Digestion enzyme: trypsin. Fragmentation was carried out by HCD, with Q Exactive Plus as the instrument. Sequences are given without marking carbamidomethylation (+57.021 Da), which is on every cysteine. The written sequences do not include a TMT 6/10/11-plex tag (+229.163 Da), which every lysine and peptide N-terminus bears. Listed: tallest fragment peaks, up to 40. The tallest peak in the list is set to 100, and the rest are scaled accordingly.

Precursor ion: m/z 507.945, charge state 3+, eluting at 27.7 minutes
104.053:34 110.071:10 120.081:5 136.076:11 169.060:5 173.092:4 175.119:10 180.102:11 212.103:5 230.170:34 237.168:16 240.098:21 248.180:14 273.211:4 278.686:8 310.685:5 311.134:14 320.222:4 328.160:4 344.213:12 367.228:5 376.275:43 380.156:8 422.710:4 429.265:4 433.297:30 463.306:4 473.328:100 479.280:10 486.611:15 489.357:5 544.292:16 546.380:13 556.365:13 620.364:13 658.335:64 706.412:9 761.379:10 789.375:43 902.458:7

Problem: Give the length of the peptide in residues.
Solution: Its length is 10 residues.

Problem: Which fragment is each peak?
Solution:
376.275: y1 +K
473.328: y2 +P
237.168: y2++
620.364: y3 +M[+15.9949]
310.685: y3++
367.228: y4++ +L
429.265: b3 +GAA
544.292: b4 +D
658.335: b5 +N
789.375: b6 +M
902.458: b7 +L
556.365: y3-CH4SO
278.686: y3-CH4SO++
761.379: a6
486.611: prec-CH4SO+++
104.053: M immonium
230.170: cleaved tag

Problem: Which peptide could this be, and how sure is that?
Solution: GAADNMLM[+15.9949]PK, probability 99%

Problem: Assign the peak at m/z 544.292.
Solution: Ion: b4. m/z: 544.292. Corresponds to the first 4 residues (GAAD), charge 1+.

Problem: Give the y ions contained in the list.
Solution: y1, y2, y3 and y4.